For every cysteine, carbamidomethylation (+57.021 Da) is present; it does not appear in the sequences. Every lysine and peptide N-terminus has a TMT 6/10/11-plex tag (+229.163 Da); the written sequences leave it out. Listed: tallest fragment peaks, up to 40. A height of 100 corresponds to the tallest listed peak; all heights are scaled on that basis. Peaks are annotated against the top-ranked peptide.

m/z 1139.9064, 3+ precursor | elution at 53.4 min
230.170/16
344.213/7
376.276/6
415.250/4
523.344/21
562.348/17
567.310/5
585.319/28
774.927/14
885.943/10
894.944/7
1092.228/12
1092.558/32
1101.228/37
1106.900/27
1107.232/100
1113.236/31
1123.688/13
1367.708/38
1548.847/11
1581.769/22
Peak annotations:
mz,ion
376.276,y1+
523.344,y2+
1123.688,y5+
562.348,y5++
1548.847,y8+
774.927,y8++
1367.708,y18++
344.213,b1+
415.250,b2+
585.319,b4-H3PO4+
885.943,b14-H3PO4++
230.170,whole tag
Proposed peptide: NATS[+79.9663]PQVQRPSFMDYFDKQDFK picked at isotope +1
ID confidence: 90%
Next best: none found
Modified residues: phosphorylation on S4
Theoretical neutral mass: 3415.6881 Da
Cleavages seen: 7 of 21
Protein's organism: Homo sapiens
Measured neutral mass: 3416.697 Da (M+1 peak)
Order taken from the database: T3-S4, P5-D14, Y15-D17, K18-D20

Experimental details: Organism of origin: Homo sapiens. Sample details: strain: NCI-H1155; material: cells; health: lung cancer cell line; dose: 1 µM; time: 3 h; extract: IMAC phosphopeptide enrichment; tmt channels: DMSO vehicle, foretinib, cabozantinib (duplicates each). Protein digestion was performed with trypsin. Instrument of acquisition: Q Exactive.